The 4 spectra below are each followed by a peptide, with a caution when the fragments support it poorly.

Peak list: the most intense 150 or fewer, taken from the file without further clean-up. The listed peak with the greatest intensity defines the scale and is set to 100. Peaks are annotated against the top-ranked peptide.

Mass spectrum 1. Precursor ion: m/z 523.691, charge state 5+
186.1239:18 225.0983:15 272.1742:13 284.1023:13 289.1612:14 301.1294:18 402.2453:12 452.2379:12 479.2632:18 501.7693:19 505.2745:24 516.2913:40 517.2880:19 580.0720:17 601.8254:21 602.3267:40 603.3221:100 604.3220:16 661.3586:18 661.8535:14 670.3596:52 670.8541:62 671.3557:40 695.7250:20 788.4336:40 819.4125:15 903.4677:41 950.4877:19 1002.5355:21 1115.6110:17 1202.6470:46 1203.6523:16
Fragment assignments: 225.0983 internal HS, 272.1742 a2, 289.1612 y2, 301.1294 internal WN, 402.2453 y3, 452.2379 y7++, 501.7693 y8++, 516.2913 y4, 601.8254 y10++, 603.3221 y5, 604.3220 y5 iso1, 661.3586 y11-H2O++, 670.3596 y11++, 788.4336 y6, 819.4125 b7-NH3, 903.4677 y7, 1002.5355 y8, 1115.6110 y9, 1202.6470 y10, 1203.6523 y10 iso1
Rank 1: IWNVHSVLNVLHSLVDK(cam)SNINR
Posterior probability: 40%
Other contenders: anything else, probability 60%
Precursor neutral mass: 2613.419 Da

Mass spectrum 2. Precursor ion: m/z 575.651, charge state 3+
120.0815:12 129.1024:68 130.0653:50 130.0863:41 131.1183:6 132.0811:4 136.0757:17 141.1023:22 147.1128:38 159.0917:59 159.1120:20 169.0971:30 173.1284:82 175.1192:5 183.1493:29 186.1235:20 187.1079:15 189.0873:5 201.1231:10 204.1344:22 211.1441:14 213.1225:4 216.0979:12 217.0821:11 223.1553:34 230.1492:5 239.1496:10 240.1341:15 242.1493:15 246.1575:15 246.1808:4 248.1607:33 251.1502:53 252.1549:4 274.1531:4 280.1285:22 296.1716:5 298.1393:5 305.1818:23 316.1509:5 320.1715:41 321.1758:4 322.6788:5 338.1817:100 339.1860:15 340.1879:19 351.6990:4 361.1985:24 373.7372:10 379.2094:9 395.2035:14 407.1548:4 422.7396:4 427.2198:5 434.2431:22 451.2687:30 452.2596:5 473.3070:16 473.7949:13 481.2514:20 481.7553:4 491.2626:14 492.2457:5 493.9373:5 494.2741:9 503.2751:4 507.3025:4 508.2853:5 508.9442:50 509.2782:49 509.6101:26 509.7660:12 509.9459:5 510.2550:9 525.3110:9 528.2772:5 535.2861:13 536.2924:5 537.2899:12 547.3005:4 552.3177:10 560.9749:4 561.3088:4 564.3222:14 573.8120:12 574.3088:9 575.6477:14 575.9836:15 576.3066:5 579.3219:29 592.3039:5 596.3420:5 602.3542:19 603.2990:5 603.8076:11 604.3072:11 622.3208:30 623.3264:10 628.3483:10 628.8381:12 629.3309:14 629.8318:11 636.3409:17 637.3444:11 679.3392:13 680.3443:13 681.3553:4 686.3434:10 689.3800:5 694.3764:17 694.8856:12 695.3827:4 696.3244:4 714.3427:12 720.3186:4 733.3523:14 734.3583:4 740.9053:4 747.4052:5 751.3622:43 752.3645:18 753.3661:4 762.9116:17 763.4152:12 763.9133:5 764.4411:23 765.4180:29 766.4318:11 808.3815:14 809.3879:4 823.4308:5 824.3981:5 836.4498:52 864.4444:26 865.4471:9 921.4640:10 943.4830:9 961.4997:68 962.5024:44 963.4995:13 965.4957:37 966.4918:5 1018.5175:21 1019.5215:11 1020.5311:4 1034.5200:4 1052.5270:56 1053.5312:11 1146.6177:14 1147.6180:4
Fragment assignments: 129.1024 y1-H2O, 130.0863 y1-NH3, 147.1128 y1, 159.0917 W immonium, 173.1284 a2, 183.1493 internal PL-CO, 189.0873 internal ST, 201.1231 b2, 211.1441 internal PL, 217.0821 internal ES, 223.1553 internal LH-CO, 230.1492 y2-H2O, 242.1493 internal LQ, 248.1607 y2, 251.1502 internal LH, 252.1549 internal LH iso1, 320.1715 b3-H2O, 321.1758 b3-H2O iso1, 338.1817 b3, 339.1860 b3 iso1, 340.1879 internal PLE, 379.2094 internal HLQ, 422.7396 b7-NH3++, 427.2198 internal PLES, 434.2431 y3, 451.2687 b4, 481.2514 y8++, 481.7553 y8++ iso1, 508.9442 y12+++, 509.2782 y12+++ iso1, 509.6101 y12+++ iso2, 509.9459 y12+++ iso3, 535.2861 y4, 536.2924 y4 iso1, 552.3177 b9++, 564.3222 internal HLQK(cam), 573.8120 y9++, 574.3088 y9++ iso1, 575.6477 prec+++, 575.9836 prec+++ iso1, 579.3219 b5, 622.3208 y5, 623.3264 y5 iso1, 628.8381 y10-H2O++, 629.3309 y10-NH3++, 629.8318 y10-NH3++ iso1, 694.3764 y11++, 714.3427 internal PLESTW, 733.3523 y6-H2O, 734.3583 y6-H2O iso1, 747.4052 b6-NH3, 751.3622 y6, 752.3645 y6 iso1, 753.3661 y6 iso2, 762.9116 y12++, 763.4152 y12++ iso1, 763.9133 y12++ iso2, 764.4411 b6, 864.4444 y7, 865.4471 y7 iso1, 943.4830 y8-H2O, 961.4997 y8, 962.5024 y8 iso1, 963.4995 y8 iso2, 1146.6177 y9, 1147.6180 y9 iso1
Rank 1: SLHLQK(cam)PLESTWTK
Posterior probability: 75%
Other contenders: anything else, probability 25%
Precursor neutral mass: 1723.931 Da

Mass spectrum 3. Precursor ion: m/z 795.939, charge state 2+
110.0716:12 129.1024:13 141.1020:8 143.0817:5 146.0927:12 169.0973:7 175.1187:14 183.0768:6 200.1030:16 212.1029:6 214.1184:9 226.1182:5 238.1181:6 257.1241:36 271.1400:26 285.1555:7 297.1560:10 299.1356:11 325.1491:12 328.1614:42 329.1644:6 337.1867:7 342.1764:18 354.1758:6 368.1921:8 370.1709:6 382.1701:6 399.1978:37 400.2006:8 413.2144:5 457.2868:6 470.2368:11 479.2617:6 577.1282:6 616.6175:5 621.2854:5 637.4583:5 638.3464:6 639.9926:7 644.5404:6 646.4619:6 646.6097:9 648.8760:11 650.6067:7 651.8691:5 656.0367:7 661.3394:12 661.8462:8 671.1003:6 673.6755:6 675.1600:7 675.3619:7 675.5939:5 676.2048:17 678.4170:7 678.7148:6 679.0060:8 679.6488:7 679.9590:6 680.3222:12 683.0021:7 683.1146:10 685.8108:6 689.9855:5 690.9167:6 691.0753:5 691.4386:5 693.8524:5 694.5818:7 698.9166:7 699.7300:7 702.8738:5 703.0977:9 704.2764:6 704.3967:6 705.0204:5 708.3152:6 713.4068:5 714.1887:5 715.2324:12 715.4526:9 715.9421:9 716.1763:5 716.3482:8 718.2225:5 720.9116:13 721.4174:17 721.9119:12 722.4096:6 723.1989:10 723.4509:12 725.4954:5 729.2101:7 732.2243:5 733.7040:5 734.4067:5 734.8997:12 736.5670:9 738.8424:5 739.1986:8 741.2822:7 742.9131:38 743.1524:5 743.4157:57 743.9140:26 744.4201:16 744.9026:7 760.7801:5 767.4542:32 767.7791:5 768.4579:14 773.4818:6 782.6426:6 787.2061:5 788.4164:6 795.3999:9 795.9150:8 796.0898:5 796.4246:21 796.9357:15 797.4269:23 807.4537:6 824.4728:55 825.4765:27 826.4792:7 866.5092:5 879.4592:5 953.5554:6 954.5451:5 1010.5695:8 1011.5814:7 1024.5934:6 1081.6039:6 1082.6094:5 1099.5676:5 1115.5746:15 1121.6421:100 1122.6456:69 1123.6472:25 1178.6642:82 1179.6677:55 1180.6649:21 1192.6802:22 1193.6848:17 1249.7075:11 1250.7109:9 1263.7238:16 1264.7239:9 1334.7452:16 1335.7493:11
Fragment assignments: 175.1187 y1, 214.1184 internal AAA, 257.1241 b2, 271.1400 internal QAA, 297.1560 internal PAQ, 328.1614 b3, 329.1644 b3 iso1, 342.1764 internal QAAA, 368.1921 internal PAQA, 382.1701 b4-NH3, 399.1978 b4, 400.2006 b4 iso1, 470.2368 b5, 767.4542 y7, 768.4579 y7 iso1, 866.5092 y8, 953.5554 y9, 1024.5934 y10, 1121.6421 y11, 1122.6456 y11 iso1, 1123.6472 y11 iso2, 1192.6802 y12, 1193.6848 y12 iso1, 1263.7238 y13, 1264.7239 y13 iso1, 1334.7452 y14, 1335.7493 y14 iso1
Rank 1: (cam)-AQAAAPASVPAQAPKR
Posterior probability: 70%
Other contenders: anything else, probability 30%
Precursor neutral mass: 1589.863 Da

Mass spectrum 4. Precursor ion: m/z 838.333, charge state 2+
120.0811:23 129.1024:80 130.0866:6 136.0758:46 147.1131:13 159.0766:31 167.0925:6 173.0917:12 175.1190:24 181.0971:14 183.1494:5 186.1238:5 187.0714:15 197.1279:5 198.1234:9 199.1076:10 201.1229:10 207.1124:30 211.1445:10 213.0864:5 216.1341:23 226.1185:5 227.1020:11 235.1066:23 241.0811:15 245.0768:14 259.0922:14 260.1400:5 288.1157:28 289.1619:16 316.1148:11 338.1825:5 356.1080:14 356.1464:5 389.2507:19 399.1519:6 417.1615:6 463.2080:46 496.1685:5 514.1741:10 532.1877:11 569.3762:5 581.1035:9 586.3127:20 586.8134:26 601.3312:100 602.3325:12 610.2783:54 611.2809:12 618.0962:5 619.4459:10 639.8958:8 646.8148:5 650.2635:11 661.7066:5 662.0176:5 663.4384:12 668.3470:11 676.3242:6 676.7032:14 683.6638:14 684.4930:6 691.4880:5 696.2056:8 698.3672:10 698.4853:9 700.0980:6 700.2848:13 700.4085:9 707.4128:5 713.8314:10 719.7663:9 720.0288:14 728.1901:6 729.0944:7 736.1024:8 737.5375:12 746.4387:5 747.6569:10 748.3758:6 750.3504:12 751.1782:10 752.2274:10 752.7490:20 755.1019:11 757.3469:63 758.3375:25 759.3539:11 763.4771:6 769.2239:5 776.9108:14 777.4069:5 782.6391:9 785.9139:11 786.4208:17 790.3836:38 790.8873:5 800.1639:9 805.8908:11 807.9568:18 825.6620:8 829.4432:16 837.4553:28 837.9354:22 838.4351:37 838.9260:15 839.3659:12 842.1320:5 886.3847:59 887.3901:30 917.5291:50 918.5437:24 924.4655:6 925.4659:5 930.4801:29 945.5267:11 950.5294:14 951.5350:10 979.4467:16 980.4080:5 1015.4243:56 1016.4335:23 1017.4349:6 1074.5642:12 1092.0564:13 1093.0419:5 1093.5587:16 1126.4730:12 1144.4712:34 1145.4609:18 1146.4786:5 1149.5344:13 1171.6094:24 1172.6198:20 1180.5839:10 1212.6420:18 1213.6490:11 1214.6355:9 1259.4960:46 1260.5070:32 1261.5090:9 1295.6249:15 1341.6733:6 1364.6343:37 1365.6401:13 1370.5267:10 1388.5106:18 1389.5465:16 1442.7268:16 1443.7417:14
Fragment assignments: 120.0811 F immonium, 159.0766 b2, 175.1190 y1, 288.1157 b3, 289.1619 y2, 316.1148 internal GEE, 399.1519 b4-H2O, 417.1615 b4, 463.2080 y3, 514.1741 b5-H2O, 532.1877 b5, 610.2783 y4, 611.2809 y4 iso1, 757.3469 y5, 886.3847 y6, 887.3901 y6 iso1, 1015.4243 y7, 1016.4335 y7 iso1, 1017.4349 y7 iso2, 1126.4730 y8-H2O, 1144.4712 y8, 1259.4960 y9, 1260.5070 y9 iso1, 1261.5090 y9 iso2, 1370.5267 y10-H2O
Rank 1: TGEEDEEEFFC(pam)NR
Posterior probability: 90%
Modified residues: propionamide on C11
Source protein: E3 SUMO-protein ligase RanBP2 (RANBP2, P49792)
Residues: 1186-1198
Precursor neutral mass: 1674.651 Da

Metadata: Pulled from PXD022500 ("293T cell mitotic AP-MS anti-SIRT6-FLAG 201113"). Sample origin: Homo sapiens. Sample conditions: strain: HEK293T; material: cells; treatment: paclitaxel (mitotic arrest); time: mitosis; medium: DMEM with 10% fetal bovine serum; extract: anti-FLAG immunoprecipitation, in-gel digest. Cleavage enzyme: trypsin. Instrument and fragmentation method: Q Exactive HF, HCD.